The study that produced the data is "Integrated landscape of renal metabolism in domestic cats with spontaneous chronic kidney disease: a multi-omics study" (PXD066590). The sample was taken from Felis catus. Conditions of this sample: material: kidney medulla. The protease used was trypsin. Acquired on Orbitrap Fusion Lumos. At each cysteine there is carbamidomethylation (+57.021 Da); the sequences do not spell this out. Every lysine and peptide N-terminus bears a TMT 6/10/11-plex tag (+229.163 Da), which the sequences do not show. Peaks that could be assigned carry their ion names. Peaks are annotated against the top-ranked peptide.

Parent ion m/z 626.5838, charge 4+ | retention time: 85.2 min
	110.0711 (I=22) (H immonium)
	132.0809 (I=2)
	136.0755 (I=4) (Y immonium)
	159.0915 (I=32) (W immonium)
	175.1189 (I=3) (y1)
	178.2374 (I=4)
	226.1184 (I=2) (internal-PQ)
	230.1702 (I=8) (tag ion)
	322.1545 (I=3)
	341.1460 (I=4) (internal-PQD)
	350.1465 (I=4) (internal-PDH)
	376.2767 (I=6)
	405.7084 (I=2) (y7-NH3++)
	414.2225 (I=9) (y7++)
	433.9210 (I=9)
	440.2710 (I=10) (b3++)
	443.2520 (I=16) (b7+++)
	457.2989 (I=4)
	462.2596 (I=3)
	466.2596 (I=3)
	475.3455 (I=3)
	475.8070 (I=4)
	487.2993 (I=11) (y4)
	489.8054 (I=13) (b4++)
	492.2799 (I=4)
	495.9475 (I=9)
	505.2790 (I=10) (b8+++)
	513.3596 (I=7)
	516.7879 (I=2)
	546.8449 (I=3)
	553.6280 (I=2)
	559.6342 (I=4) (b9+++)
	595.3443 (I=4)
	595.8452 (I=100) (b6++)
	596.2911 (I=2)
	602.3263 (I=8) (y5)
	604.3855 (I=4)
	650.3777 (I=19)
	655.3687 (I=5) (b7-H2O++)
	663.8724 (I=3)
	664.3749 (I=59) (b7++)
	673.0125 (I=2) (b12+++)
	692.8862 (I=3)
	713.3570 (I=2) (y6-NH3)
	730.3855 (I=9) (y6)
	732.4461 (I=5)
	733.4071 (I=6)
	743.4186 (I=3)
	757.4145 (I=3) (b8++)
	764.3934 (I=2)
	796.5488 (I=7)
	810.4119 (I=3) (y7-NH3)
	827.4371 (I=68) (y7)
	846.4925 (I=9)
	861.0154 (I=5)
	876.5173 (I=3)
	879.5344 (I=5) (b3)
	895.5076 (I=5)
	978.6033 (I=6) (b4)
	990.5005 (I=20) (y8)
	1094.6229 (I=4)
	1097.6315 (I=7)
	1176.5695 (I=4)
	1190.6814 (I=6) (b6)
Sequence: KYEVPDHWYPQDLQAR [very high, 99%]
Mods: only the fixed ones | Chemical formula: C110[13C]8H173N27[15N]2O31 | Theoretical neutral mass: 2502.3061 Da | Share of listed intensity explained: 74% | Backbone bonds with an ion: 10 of 15 | Precursor neutral mass: 2502.306 Da | Order taken from the database: K1-E3, P5-D6, L13-A15
Likely also present: VQFELHYQEVK, charge 3, m/z 626.69; its peaks: y1 376.2767, b2 457.2989, y2 475.3455, y3 604.3855, y4 732.4461, b4 733.4071, b5 846.4925, y5 895.5076